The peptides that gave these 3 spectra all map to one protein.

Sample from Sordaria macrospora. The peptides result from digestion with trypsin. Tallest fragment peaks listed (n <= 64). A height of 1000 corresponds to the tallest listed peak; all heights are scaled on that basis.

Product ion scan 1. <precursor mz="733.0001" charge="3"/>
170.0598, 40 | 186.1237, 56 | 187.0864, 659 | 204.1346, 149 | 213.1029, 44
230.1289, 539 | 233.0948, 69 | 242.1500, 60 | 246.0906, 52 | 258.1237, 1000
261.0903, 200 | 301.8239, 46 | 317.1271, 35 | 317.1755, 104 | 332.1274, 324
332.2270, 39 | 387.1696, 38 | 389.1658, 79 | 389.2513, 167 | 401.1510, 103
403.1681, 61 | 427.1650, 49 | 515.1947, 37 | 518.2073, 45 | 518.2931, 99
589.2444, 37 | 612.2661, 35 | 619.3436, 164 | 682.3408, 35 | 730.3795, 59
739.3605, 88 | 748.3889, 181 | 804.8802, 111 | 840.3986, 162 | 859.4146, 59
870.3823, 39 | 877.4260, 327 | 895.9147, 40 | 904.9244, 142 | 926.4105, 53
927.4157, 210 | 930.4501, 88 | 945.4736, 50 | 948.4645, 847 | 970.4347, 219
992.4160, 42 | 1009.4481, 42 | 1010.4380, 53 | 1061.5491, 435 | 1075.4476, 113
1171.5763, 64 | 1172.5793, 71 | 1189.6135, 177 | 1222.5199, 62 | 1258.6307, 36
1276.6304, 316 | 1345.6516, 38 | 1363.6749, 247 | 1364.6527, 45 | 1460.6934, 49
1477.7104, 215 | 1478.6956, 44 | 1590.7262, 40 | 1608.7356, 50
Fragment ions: 204.1346 is y2 +GK; 332.2270 is y3 +K; 389.2513 is y4 +G; 518.2931 is y5 +E; 619.3436 is y6 +T; 748.3889 is y7 +E; 877.4260 is y8 +E; 948.4645 is y9 +A; 1061.5491 is y10 +I; 1189.6135 is y11 +Q; 1276.6304 is y12 +S; 1363.6749 is y13 +S; 682.3408 is y13 2+; 1477.7104 is y14 +N; 739.3605 is y14 2+; 804.8802 is y15 2+ +M; 840.3986 is y16 2+ +A; 904.9244 is y17 2+ +E; 970.4347 is y18 2+ +M; 258.1237 is b2 +AW; 389.1658 is b3 +M; 518.2073 is b4 +E; 589.2444 is b5 +A; 186.1237 is y2-H2O; 730.3795 is y7-H2O; 859.4146 is y8-H2O; 930.4501 is y9-H2O; 1172.5793 is y11-NH3; 1258.6307 is y12-H2O; 1345.6516 is y13-H2O; 1460.6934 is y14-NH3; 1590.7262 is y15-H2O; 895.9147 is y17-H2O 2+; 230.1289 is a2; 233.0948 is ME-CO internal; 242.1500 is QI internal; 246.0906 is MN internal; 261.0903 is ME internal; 317.1271 is AMN internal; 332.1274 is MEA internal
Sequence: AWMEAMNSSQIAEETEGKGK [0.99]

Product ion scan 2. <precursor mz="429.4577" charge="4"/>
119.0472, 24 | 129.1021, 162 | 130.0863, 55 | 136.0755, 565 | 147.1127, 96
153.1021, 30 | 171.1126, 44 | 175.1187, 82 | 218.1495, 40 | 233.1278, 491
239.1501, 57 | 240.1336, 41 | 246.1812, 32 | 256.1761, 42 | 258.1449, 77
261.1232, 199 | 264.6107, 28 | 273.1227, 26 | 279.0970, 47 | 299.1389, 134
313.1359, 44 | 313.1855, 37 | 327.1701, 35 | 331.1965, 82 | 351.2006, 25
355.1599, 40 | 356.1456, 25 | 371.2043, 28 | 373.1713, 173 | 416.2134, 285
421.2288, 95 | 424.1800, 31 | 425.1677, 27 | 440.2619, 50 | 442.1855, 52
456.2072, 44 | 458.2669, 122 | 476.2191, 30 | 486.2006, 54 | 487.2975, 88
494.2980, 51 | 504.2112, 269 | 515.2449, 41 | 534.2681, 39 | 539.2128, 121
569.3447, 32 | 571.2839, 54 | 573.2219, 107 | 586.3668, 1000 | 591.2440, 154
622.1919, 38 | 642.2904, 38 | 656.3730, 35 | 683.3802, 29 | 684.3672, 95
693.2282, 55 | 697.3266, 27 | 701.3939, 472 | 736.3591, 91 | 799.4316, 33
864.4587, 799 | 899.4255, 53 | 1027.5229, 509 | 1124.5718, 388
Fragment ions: 147.1127 is y1 +K; 331.1965 is y3 +PS; 487.2975 is y4 +R; 586.3668 is y5 +V; 701.3939 is y6 +D; 351.2006 is y6 2+; 864.4587 is y7 +Y; 1027.5229 is y8 +Y; 1124.5718 is y9 +P; 258.1449 is b2 +KE; 373.1713 is b3 +D; 504.2112 is b4 +M; 591.2440 is b5 +S; 129.1021 is y1-H2O; 130.0863 is y1-NH3; 313.1855 is y3-H2O; 569.3447 is y5-NH3; 683.3802 is y6-H2O; 684.3672 is y6-NH3; 240.1336 is b2-H2O; 355.1599 is b3-H2O; 356.1456 is b3-NH3; 486.2006 is b4-H2O; 476.2191 is a4; 233.1278 is PY-CO internal; 256.1761 is VR internal; 261.1232 is PY internal; 279.0970 is YD internal; 371.2043 is DVR internal; 440.2619 is VRPS internal; 534.2681 is YDVR internal; 539.2128 is PYYD internal; 136.0755 is imm. Y
Sequence: KEDMSPYYDVRPSK [0.99]

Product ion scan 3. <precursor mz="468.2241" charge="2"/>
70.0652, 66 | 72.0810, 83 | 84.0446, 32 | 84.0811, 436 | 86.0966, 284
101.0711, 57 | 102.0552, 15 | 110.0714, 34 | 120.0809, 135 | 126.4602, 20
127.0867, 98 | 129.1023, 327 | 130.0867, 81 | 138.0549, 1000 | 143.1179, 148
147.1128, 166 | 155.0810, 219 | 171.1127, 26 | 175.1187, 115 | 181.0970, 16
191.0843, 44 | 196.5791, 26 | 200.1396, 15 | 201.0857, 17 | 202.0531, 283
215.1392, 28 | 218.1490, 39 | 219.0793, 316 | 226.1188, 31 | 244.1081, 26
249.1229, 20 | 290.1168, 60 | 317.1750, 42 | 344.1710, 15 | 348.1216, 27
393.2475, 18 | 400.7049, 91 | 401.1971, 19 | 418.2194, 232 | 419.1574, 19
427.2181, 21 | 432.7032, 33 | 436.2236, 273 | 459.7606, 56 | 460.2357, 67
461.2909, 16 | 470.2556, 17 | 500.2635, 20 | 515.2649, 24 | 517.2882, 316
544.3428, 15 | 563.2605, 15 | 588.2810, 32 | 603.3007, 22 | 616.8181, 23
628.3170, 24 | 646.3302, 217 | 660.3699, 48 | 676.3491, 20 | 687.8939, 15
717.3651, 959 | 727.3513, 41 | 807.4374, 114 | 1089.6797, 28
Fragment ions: 175.1187 is y1 +R; 418.2194 is y3 +GW; 517.2882 is y4 +V; 646.3302 is y5 +E; 717.3651 is y6 +A; 432.7032 is y7 2+ +M(+15.99); 219.0793 is b2 +AM(+15.99); 290.1168 is b3 +A; 419.1574 is b4 +E; 344.1710 is y2-NH3; 401.1971 is y3-NH3; 500.2635 is y4-NH3; 628.3170 is y5-H2O; 400.7049 is y7-CH4SO 2+; 155.0810 is b2-CH4SO; 226.1188 is b3-CH4SO; 191.0843 is a2; 436.2236 is parent-CH4SO 2+; 348.1216 is M(+15.99)AE internal; 72.0810 is imm. V; 84.0446 is imm. E-H2O; 102.0552 is imm. E
Sequence: AM(+15.99)AEVGWR [0.99]

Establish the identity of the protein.
Peptidase M20 dimerisation domain-containing protein (SMACR_05132, A0A8S8ZRJ3).

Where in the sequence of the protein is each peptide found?
KEDMSPYYDVRPSK (108-121), AWMEAMNSSQIAEETEGKGK (126-145), AMAEVGWR (211-218).

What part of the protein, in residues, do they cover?
42 out of 244 residues (17%).